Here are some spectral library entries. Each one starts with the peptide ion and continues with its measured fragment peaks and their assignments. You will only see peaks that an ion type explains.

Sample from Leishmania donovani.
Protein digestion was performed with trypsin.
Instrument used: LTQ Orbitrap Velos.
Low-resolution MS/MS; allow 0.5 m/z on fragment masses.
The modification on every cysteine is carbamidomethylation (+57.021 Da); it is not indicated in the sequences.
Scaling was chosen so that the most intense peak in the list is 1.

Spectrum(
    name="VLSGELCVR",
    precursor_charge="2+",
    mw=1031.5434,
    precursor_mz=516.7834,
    x=[175.1,185.1,213.2,274.2,300.2,416.2,434.2,468.3,486.4,547.4,581.4,599.4,676.4,733.5,802.4,820.4,830.5,858.6],
    h=[0.079,0.246,0.294,0.039,0.071,0.055,0.127,0.078,0.043,0.181,0.053,0.054,0.046,0.168,0.049,1.000,0.051,0.090],
    label=["y1","a2","b2","y2","b3","y3-H2O","y3","b5-H2O","b5","y4","b6-H2O","b6","y5","y6","y7-H2O","y7","a8","b8"]
)
Conf.: 99%